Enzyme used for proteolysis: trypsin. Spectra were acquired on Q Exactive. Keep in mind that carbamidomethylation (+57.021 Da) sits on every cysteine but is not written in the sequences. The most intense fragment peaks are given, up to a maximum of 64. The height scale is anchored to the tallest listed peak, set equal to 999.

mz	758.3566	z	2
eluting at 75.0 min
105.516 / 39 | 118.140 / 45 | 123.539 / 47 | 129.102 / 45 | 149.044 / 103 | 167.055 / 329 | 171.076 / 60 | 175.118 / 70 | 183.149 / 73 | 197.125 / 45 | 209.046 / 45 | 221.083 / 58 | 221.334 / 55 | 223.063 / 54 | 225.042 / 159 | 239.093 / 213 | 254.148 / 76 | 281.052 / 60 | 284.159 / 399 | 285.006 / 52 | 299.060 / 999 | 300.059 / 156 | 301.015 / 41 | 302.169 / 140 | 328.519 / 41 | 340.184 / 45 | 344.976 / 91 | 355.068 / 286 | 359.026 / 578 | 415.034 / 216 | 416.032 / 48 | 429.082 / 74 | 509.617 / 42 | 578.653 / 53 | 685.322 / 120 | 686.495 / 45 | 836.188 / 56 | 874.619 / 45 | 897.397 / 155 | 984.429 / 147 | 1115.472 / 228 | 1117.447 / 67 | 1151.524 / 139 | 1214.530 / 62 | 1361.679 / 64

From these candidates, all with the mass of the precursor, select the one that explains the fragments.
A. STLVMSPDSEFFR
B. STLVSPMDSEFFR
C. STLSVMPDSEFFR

Selected: A, STLVMSPDSEFFR.

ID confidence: 99%
What each peak is: 171.076 [b2-H2O] | 175.118 [y1] | 284.159 [b3-H2O] | 302.169 [b3] | 685.322 [y5] | 897.397 [y7] | 984.429 [y8] | 1115.472 [y9] | 1214.530 [y10]